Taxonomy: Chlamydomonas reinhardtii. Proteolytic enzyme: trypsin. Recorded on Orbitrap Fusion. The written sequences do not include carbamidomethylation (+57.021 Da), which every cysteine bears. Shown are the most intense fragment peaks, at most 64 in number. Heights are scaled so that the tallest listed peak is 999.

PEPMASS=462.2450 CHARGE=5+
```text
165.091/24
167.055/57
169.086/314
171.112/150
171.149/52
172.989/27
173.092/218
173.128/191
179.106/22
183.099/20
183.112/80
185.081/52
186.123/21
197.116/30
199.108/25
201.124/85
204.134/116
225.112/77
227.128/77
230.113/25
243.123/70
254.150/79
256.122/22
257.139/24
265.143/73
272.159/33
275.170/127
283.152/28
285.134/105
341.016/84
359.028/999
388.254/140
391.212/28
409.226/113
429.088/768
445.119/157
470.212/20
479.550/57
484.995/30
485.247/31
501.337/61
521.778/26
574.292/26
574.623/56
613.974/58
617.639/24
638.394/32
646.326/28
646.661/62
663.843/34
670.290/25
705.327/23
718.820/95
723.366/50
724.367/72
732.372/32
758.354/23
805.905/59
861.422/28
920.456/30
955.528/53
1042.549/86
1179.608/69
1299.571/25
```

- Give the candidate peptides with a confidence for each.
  {"VTAVPTQFHFHSTSEHLLAGK": "secure"}

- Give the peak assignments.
  173.128: a2, 388.254: y4, 275.170: y3, 204.134: y2, 1042.549: y10, 201.124: b2, 183.112: b2-H2O, 254.150: b3-H2O, 1179.608: y11, 646.661: y17^3 13C, 501.337: y5, 805.905: y14^2, 613.974: y16^3, 955.528: y9, 723.366: y13-H2O^2, 663.843: y12^2, 272.159: b3, 732.372: y13^2, 638.394: y6, 485.247: b13^3, 920.456: y16^2, 861.422: y15-NH3^2, 646.326: y17^3, 521.778: y10^2, 186.123: y2-H2O

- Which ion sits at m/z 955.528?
  m/z 955.528, ion y9, the last 9 residues (TSEHLLAGK), charge 1+.

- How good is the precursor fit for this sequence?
  Using the theoretical m/z of 462.2434, one obtains an error of +3.4 ppm.

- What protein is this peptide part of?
  Carbonic anhydrase 1 (CAH1, P20507), residues 155 to 175 (other genes whose proteins hold it: 1).